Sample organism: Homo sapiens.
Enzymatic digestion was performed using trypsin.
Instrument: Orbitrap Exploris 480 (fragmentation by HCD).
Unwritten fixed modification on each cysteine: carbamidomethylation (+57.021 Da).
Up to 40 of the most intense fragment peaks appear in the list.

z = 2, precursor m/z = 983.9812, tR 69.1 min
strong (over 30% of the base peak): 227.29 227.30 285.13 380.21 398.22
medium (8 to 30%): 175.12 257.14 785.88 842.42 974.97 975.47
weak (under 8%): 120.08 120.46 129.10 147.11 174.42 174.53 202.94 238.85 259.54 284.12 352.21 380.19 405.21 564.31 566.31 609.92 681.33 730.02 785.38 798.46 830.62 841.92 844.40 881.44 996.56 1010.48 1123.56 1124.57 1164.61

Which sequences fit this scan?
HFIPADYLESTEEFIR (0.99)

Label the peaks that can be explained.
{"285.13": "b2", "380.21": "b3-H2O", "398.22": "b3", "257.14": "a2", "975.47": "prec-NH3 2+", "175.12": "y1", "974.97": "prec-H2O 2+", "842.42": "y14 2+ iso1", "120.08": "imm F", "681.33": "b6", "841.92": "y14 2+", "881.44": "y7", "1124.57": "y9 iso1", "1010.48": "y8", "785.38": "y13 2+", "284.12": "int(PAD)", "1123.56": "y9", "564.31": "y4", "844.40": "b7", "566.31": "b5"}

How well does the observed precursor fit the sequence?
From the calculated m/z, 983.9809, an error of +0.3 ppm follows.

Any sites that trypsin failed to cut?
None present.

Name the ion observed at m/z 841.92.
m/z 841.92: y14 2+, the last 14 residues (IPADYLESTEEFIR), charge 2+.

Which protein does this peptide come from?
Sorbin and SH3 domain-containing protein 1 (SORBS1, Q9BX66), residues 716 to 731.